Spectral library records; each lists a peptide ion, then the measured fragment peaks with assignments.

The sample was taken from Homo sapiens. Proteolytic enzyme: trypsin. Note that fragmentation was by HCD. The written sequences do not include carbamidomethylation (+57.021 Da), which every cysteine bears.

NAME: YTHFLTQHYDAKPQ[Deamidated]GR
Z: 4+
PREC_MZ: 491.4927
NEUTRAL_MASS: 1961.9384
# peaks
peak 110.071 / 693 H immonium
peak 120.081 / 233 F immonium
peak 129.102 / 739
peak 136.075 / 455 Y immonium
peak 157.134 / 72
peak 175.119 / 81 y1
peak 191.117 / 106
peak 192.101 / 261
peak 200.139 / 137 int(AK)
peak 229.130 / 94
peak 229.621 / 332 y4 2+
peak 232.140 / 273 y2
peak 233.164 / 129 int(FL-CO)
peak 237.123 / 205 a2
peak 239.114 / 135 int(TH)
peak 257.140 / 103 int(HF-CO)
peak 261.157 / 98 int(FL)
peak 275.206 / 80
peak 285.134 / 158 int(HF)
peak 328.695 / 61
peak 329.186 / 154 y6 2+
peak 361.182 / 163 y3
peak 382.729 / 213
peak 383.224 / 94
peak 384.165 / 89 b3-H2O
peak 386.700 / 67 y7 2+
peak 402.176 / 129 b3
peak 416.154 / 88 int(HYD)
peak 425.218 / 109
peak 425.465 / 238 y14 4+
peak 425.715 / 274 y14 4+ iso1
peak 450.728 / 83 y15 4+
peak 450.978 / 96 y15 4+ iso1
peak 457.251 / 391
peak 458.235 / 999 y4
peak 467.739 / 107
peak 468.232 / 165 y8 2+
peak 481.251 / 58
peak 482.730 / 135
peak 483.223 / 249
peak 493.207 / 91
peak 521.258 / 87 y13 3+
peak 521.599 / 73
peak 521.739 / 219
peak 536.272 / 78
peak 536.764 / 227 y9 2+
peak 549.247 / 100 b4
peak 557.256 / 63
peak 566.951 / 163 y14 3+
peak 567.284 / 233 y14 3+ iso1
peak 591.787 / 60 y10-H2O 2+
peak 592.285 / 78 y10-NH3 2+
peak 593.242 / 93
peak 627.331 / 95
peak 650.817 / 73
peak 651.317 / 178 y11 2+
peak 653.789 / 83 b10 2+
peak 657.371 / 114 y6
peak 707.860 / 86 y12 2+
peak 764.444 / 141
peak 772.395 / 159 y7
peak 781.396 / 110 y13 2+
peak 905.413 / 93
peak 935.458 / 137 y8
Reliability: 0.99

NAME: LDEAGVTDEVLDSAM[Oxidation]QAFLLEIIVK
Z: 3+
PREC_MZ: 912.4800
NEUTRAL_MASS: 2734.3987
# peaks
peak 120.082 / 191 F immonium
peak 129.103 / 172 y1-H2O
peak 147.113 / 214 y1
peak 172.320 / 82
peak 183.114 / 125
peak 193.747 / 113
peak 201.123 / 193 a2
peak 229.119 / 646 b2
peak 230.523 / 103
peak 243.136 / 109 int(LE)
peak 245.078 / 164 int(DE)
peak 246.181 / 228 y2
peak 317.752 / 156
peak 346.125 / 213 int(TDE)
peak 347.137 / 157 int(AM[Oxidation]Q)
peak 356.220 / 165 int(LLE)
peak 358.161 / 131 b3
peak 359.267 / 482 y3
peak 461.816 / 145
peak 472.205 / 173
peak 472.351 / 494 y4
peak 486.221 / 162 b5
peak 557.297 / 150 a6
peak 567.280 / 140 b6-H2O
peak 585.284 / 208 b6
peak 601.394 / 267 y5
peak 709.899 / 221
peak 714.475 / 516 y6
peak 738.912 / 150
peak 793.900 / 192
peak 827.564 / 579 y7
peak 974.634 / 999 y8
peak 1045.666 / 514 y9
peak 1173.727 / 254 y10
peak 1219.615 / 230
peak 1320.741 / 183
peak 1321.756 / 246
peak 1382.708 / 229
peak 1395.464 / 163
peak 2753.904 / 204
Reliability: 0.99

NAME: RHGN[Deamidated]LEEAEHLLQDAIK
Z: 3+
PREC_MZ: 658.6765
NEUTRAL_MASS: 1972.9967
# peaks
peak 110.072 / 112 H immonium
peak 120.082 / 133
peak 129.103 / 93 y1-H2O
peak 130.087 / 86 y1-NH3
peak 136.076 / 56
peak 147.113 / 206 y1
peak 167.020 / 118
peak 255.020 / 45
peak 256.003 / 50
peak 260.198 / 48 y2
peak 267.149 / 57
peak 273.031 / 163
peak 274.014 / 49
peak 284.011 / 110
peak 297.031 / 126
peak 315.042 / 999
peak 331.236 / 143 y3
peak 419.194 / 56 b7 2+
peak 453.979 / 52
peak 466.218 / 210 b4
peak 469.279 / 156 y8 2+
peak 471.990 / 323
peak 496.992 / 600
peak 499.995 / 45
peak 507.971 / 51
peak 509.998 / 42
peak 511.001 / 77
peak 512.010 / 193
peak 519.237 / 85 b9 2+
peak 520.999 / 75
peak 523.996 / 125
peak 529.012 / 109
peak 538.011 / 76
peak 539.008 / 519
peak 541.024 / 82
peak 542.008 / 404
peak 543.998 / 42
peak 552.027 / 58
peak 569.321 / 73 y10 2+
peak 573.774 / 83
peak 583.034 / 298
peak 587.769 / 237 b10 2+
peak 633.842 / 58 y11 2+
peak 644.312 / 211 b11 2+
peak 644.661 / 57
peak 652.673 / 164 parent-H2O 3+
peak 687.406 / 180 y6
peak 700.851 / 81 b12 2+
peak 708.350 / 77 b6
peak 754.905 / 136 y13 2+
peak 764.877 / 57 b13 2+
peak 765.388 / 66
peak 773.396 / 50
peak 800.489 / 149 y7
peak 822.397 / 342 b14 2+
peak 837.381 / 74 b7
peak 857.916 / 291 b15 2+
peak 893.900 / 49
peak 894.402 / 95
peak 908.431 / 59 b8
peak 909.457 / 74 y16 2+
peak 914.461 / 149 b16 2+
peak 937.555 / 69 y8
peak 1037.470 / 137 b9
Reliability: 0.99